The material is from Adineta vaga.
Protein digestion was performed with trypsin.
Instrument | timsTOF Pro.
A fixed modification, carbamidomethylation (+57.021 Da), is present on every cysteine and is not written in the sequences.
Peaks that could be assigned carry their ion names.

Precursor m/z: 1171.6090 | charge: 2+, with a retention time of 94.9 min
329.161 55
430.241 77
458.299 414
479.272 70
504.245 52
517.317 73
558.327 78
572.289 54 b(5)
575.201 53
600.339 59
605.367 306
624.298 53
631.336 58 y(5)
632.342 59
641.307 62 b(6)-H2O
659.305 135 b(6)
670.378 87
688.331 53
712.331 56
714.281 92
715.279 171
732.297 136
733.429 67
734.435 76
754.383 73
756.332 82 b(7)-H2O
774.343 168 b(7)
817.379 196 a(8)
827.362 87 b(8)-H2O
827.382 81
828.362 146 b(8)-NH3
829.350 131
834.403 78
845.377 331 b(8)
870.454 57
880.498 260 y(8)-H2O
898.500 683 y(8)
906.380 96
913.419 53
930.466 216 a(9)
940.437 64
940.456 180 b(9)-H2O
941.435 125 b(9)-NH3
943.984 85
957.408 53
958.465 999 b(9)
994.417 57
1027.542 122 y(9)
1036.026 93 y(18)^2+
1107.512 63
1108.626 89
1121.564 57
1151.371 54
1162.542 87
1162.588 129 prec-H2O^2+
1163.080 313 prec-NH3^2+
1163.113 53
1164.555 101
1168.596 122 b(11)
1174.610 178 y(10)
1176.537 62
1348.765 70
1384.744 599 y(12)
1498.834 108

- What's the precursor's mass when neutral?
  2341.203 Da, the result of (m/z minus 1.00728) times 2.

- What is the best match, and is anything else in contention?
    ISAWNSDALPIFEPGLDEIVR (99%)

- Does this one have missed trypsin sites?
  Missed sites: 0.

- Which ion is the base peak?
  You are looking at b(9) at m/z 958.465, which corresponds to the first 9 residues (ISAWNSDAL), charge 1+.

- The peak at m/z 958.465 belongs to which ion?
  Ion: b(9). m/z: 958.465. Corresponds to the first 9 residues (ISAWNSDAL), charge 1+.

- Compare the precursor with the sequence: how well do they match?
  The error is +3.4 ppm, given a calculated m/z of 1171.6050.